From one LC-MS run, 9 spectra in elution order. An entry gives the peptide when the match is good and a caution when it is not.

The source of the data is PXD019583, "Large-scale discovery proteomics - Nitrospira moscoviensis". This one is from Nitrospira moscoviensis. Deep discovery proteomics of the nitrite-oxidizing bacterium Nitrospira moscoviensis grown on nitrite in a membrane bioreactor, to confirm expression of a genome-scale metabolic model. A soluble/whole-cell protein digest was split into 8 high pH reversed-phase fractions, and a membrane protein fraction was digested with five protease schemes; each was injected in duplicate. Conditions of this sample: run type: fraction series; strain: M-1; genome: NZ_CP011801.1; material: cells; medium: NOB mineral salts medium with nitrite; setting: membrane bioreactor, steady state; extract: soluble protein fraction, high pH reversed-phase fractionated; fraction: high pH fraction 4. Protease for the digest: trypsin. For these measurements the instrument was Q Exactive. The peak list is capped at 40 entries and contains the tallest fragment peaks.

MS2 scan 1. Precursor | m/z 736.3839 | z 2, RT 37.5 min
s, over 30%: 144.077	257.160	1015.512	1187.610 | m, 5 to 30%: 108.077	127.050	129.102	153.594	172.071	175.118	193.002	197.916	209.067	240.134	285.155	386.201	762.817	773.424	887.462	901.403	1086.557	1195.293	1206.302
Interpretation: INGTPVTDPGTMLR
Conf.: 25%
Peak assignments: 144.077 is int(NG-CO); 172.071 is int(NG); 175.118 is y1; 257.160 is a3; 285.155 is b3; 386.201 is b4; 1086.557 is y10; 1187.610 is y11

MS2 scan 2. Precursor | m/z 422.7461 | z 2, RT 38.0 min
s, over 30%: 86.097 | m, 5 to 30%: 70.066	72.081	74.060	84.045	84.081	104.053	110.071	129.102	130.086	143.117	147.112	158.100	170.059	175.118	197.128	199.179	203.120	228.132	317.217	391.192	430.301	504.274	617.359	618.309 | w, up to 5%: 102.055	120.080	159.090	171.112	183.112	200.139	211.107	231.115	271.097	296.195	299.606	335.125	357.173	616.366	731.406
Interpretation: LNLLSER
Conf.: 85%
Mass error: -4.5 ppm
Residues the ladder does not order: S5-E6
Peak assignments: 84.045 is immonium E-H2O; 86.097 is immonium L/I; 102.055 is immonium E; 175.118 is y1; 200.139 is a2; 211.107 is b2-NH3; 228.132 is b2; 391.192 is y3; 504.274 is y4; 617.359 is y5; 731.406 is y6

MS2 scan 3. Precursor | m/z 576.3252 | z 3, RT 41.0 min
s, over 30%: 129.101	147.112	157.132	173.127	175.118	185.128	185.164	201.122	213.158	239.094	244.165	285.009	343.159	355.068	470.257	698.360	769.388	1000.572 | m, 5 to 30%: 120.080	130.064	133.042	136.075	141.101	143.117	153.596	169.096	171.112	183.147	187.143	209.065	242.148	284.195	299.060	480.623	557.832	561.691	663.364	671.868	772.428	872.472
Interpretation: IASINDLPIKETERK
Conf.: 60%
Peak assignments: 129.101 is y1-H2O; 147.112 is y1; 157.132 is a2; 185.128 is b2; 244.165 is a3; 343.159 is int(IND); 663.364 is y11-NH3(2+); 671.868 is y11(2+); 772.428 is y6-H2O; 1000.572 is y8

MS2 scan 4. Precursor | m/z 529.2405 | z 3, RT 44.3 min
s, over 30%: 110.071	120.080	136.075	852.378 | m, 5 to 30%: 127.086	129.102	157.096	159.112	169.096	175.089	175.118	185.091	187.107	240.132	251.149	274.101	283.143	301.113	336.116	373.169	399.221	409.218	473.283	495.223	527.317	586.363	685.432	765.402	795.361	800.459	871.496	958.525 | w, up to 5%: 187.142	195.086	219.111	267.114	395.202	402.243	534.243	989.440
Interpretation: FYGDLHGPSSDAYR as its M+1 isotope
Conf.: 85%
Residues the ladder does not order: F1-L5, P8-D11, A12-Y13
Peak assignments: 110.071 is immonium H; 120.080 is immonium F; 136.075 is immonium Y; 157.096 is int(PS-CO); 175.118 is y1; 185.091 is int(PS); 195.086 is int(HG); 251.149 is int(LH); 274.101 is int(SDA); 283.143 is a2; 336.116 is int(YGD); 409.218 is y3; 495.223 is y9(2+); 795.361 is y7; 852.378 is y8; 989.440 is y9

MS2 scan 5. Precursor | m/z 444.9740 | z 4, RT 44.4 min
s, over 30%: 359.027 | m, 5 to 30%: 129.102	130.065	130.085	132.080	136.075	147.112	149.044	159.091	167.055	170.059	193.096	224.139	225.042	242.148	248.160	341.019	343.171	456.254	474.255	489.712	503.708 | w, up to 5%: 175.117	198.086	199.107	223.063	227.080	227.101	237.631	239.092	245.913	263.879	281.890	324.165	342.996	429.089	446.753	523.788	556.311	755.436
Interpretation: unknown

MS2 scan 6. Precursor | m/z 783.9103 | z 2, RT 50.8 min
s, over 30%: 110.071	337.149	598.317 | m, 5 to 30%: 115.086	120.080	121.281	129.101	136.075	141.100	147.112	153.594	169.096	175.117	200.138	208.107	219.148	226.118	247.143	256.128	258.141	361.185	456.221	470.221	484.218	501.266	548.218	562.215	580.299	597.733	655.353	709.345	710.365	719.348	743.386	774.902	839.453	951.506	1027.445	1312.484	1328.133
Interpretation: QPQFVQIQPPQEK
Conf.: 85%
Mass error: -9.0 ppm
Residues the ladder does not order: Q1-P2, Q3-Q6, I7-Q8, P10-E12
Peak assignments: 120.080 is immonium F; 129.101 is y1-H2O; 147.112 is y1; 208.107 is b2-H2O; 219.148 is int(FV-CO); 226.118 is b2; 247.143 is int(FV); 258.141 is y2-H2O; 337.149 is b3-NH3; 484.218 is b4-NH3; 501.266 is y4; 580.299 is y5-H2O; 598.317 is y5; 709.345 is y6-NH3; 710.365 is b6-H2O; 774.902 is prec-H2O(2+); 839.453 is y7; 951.506 is b8-H2O

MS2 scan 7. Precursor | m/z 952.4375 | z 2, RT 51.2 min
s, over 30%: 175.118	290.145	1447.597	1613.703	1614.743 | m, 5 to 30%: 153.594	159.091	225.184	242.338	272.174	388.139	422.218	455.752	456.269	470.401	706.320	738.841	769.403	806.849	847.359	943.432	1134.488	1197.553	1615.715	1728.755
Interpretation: unknown
Some peaks fit a peptide that may have been co-isolated: WLRPSEGGANELGMDDR, charge 2, m/z 951.94; its peaks: 175.118 is y1; 290.145 is y2; 456.269 is b3; 706.320 is y6; 769.403 is b6; 1134.488 is y11; 1728.755 is b16

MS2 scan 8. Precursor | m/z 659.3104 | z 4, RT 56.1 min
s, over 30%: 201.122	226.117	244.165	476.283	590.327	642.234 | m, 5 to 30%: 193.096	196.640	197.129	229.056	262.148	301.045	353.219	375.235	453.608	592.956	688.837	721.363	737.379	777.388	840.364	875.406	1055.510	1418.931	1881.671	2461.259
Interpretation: unassigned

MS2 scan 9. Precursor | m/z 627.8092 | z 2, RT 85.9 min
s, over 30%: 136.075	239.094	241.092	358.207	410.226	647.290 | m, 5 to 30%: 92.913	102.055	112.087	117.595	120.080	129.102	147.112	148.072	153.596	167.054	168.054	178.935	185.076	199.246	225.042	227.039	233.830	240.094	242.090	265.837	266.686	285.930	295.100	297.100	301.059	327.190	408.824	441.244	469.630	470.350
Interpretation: no peptide assigned